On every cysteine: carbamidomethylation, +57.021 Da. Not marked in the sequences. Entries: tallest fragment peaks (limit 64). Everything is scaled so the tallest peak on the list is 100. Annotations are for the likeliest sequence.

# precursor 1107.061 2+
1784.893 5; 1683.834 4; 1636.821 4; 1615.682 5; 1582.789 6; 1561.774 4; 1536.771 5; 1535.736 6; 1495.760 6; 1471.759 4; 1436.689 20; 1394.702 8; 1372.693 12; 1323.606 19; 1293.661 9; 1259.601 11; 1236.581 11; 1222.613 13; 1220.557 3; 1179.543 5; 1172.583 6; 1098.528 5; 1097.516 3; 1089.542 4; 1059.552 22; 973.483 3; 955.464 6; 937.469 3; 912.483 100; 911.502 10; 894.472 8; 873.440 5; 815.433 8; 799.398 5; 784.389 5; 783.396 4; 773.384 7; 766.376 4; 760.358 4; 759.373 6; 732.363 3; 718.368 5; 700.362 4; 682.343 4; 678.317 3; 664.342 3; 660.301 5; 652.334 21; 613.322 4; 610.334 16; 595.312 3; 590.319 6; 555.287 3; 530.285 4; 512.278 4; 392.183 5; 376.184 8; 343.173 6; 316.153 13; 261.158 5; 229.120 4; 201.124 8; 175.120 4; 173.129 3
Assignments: 261.158 -> y2 +NK | 376.184 -> y3 +N[+0.9840] | 590.319 -> y5 +TL | 815.433 -> y8 +PGA | 912.483 -> y9 +P | 1059.552 -> y10 +F | 1222.613 -> y11 +Y | 1293.661 -> y12 +A | 1394.702 -> y13 +T | 1582.789 -> y15 +ST | 1683.834 -> y16 +T | 1784.893 -> y17 +T | 201.124 -> b2 +SL | 316.153 -> b3 +D | 530.285 -> b5 +IT | 718.368 -> b7 +TS | 1495.760 -> b14 | 894.472 -> y9-H2O | 512.278 -> b5-H2O | 613.322 -> b6-H2O | 700.362 -> b7-H2O | 973.483 -> b10-H2O | 173.129 -> a2 | 229.120 -> LD internal
Assignment: SLDITTSTTAYFPPGATLN[+0.9840]NK
Confidence in the match: strong
Alternative assignments: SLDITTSTTAYFPPGATLNN[+0.9840]K (very weak)
Same sequence; the site is what is uncertain.
Theoretical neutral mass: 2212.0899 Da | Cleavages seen: 16 of 20 | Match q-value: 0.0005 | From protein: DnaJ homolog subfamily C member 10 (DNAJC10, Q8IXB1) | Location: 303-323 | Order taken from the database: S1-L2, G15-A16, T17-L18, N20-K21

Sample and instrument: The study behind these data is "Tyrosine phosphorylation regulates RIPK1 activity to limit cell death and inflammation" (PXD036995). The sample was prepared from Homo sapiens. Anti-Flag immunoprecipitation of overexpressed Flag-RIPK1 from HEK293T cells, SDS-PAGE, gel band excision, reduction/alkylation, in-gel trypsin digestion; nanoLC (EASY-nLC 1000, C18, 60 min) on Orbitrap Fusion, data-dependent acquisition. Sample details: strain: HEK293T; material: cells; genotype: overexpression of Flag-tagged human RIPK1; treatment: anti-Flag pull-down of Flag-RIPK1; extract: anti-Flag immunoprecipitate, in-gel tryptic digest. The peptides result from digestion with trypsin. Mass spectrometer Orbitrap Fusion, fragmentation HCD.